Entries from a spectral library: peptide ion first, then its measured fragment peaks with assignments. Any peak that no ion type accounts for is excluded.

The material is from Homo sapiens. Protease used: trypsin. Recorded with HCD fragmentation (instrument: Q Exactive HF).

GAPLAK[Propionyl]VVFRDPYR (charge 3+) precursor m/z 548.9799
- m/z:120.08 intensity:84 label:F immonium
- m/z:129.07 intensity:65 label:b2
- m/z:158.09 intensity:28 label:y1-NH3
- m/z:175.12 intensity:220 label:y1
- m/z:183.15 intensity:497 label:internal PL-CO
- m/z:211.14 intensity:155 label:internal PL
- m/z:226.12 intensity:53 label:b3
- m/z:256.17 intensity:62 label:internal AK[Propionyl]
- m/z:282.18 intensity:61 label:internal APL
- m/z:355.23 intensity:36 label:internal AK[Propionyl]V
- m/z:417.22 intensity:28 label:y3-H2O
- m/z:418.21 intensity:27 label:y3-NH3
- m/z:435.24 intensity:956 label:y3
- m/z:466.30 intensity:34 label:internal PLAK[Propionyl]
- m/z:476.75 intensity:40 label:y7²⁺
- m/z:506.29 intensity:523 label:y12³⁺
- m/z:526.29 intensity:81 label:y8²⁺
- m/z:618.35 intensity:140 label:y9²⁺
- m/z:653.87 intensity:999 label:y10²⁺
- m/z:710.41 intensity:762 label:y11²⁺
- m/z:750.42 intensity:22 label:y12-NH3²⁺
- m/z:758.94 intensity:240 label:y12²⁺
- m/z:836.40 intensity:40 label:y6-NH3
- m/z:935.48 intensity:47 label:y7-NH3
- m/z:1034.55 intensity:37 label:y8-NH3
ID confidence: fairly confident, 90%

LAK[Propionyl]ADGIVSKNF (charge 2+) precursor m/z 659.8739
- m/z:120.08 intensity:251 label:F immonium
- m/z:157.13 intensity:644 label:a2
- m/z:166.09 intensity:101 label:y1
- m/z:185.13 intensity:300 label:b2
- m/z:263.10 intensity:195 label:y2-NH3
- m/z:280.13 intensity:276 label:y2
- m/z:286.14 intensity:129 label:internal DGI
- m/z:315.20 intensity:112 label:internal VSK
- m/z:327.20 intensity:90 label:internal AK[Propionyl]A
- m/z:330.18 intensity:78 label:internal SKN
- m/z:357.18 intensity:121 label:internal ADGI
- m/z:369.25 intensity:999 label:b3
- m/z:371.19 intensity:195 label:internal K[Propionyl]AD
- m/z:385.21 intensity:87 label:internal DGIV
- m/z:408.23 intensity:295 label:y3
- m/z:440.29 intensity:106 label:b4
- m/z:495.26 intensity:500 label:y4
- m/z:555.32 intensity:103 label:b5
- m/z:559.30 intensity:90 label:y10-NH3²⁺
- m/z:567.81 intensity:78 label:y10²⁺
- m/z:594.33 intensity:324 label:y5
- m/z:612.34 intensity:158 label:b6
- m/z:725.42 intensity:131 label:b7
- m/z:764.43 intensity:229 label:y7
- m/z:879.46 intensity:270 label:y8
- m/z:933.47 intensity:98 label:y9-NH3
- m/z:950.50 intensity:471 label:y9
- m/z:1134.61 intensity:140 label:y10
ID confidence: fairly confident, 90%